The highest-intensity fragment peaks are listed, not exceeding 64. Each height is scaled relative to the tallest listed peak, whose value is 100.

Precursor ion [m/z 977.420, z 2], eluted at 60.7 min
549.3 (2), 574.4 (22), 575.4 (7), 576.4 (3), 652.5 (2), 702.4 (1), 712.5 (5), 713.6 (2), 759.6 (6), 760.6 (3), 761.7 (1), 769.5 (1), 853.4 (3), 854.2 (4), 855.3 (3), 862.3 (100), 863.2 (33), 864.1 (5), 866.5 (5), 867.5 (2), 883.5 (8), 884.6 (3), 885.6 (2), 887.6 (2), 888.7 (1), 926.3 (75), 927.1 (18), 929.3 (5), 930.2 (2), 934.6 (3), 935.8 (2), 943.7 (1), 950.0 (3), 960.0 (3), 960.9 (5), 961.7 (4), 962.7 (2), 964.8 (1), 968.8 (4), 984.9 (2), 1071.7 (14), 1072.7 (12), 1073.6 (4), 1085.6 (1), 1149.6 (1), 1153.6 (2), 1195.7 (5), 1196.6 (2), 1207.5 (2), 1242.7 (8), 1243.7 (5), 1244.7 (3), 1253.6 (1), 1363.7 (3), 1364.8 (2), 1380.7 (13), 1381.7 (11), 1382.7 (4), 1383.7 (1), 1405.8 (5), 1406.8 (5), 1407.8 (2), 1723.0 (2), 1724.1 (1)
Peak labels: b5 (549.3); y4 (574.4); y4 M+1 (575.4); b6 (712.5); b6 M+1 (713.6); y6 (759.6); y6 M+1 (760.6); y15^2 (862.3); b8-NH3 (866.5); b8-NH3 M+1 (867.5); b8 (883.5); b8 M+1 (884.6); y7 (887.6); y7 M+1 (888.7); precursor-H2O^2 (968.8); y9 (1071.7); y9 M+1 (1072.7); b11 (1195.7); b11 M+1 (1196.6); y11 (1242.7); y11 M+1 (1243.7); b13-NH3 (1363.7); b13-NH3 M+1 (1364.8); b13 (1380.7); b13 M+1 (1381.7); y12 (1405.8); y12 M+1 (1406.8)
Peptide matches:
1. C[Carbamidomethyl]APGYYGNPSQGQPC[Propionamide]QR | 0.70
2. something else | 0.30
Observed mass: 1952.825 Da

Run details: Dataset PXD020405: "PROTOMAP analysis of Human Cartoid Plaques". Sample from Homo sapiens. Sample details: material: carotid atherosclerotic plaque tissue; clinical group: carotid atherosclerosis; method: SDS-PAGE in-gel tryptic digest, label-free LC-MS/MS; fraction: gel band 2. Digestion enzyme: trypsin. These are CID spectra. Fragments were measured at unit resolution, so match them within 0.5 m/z.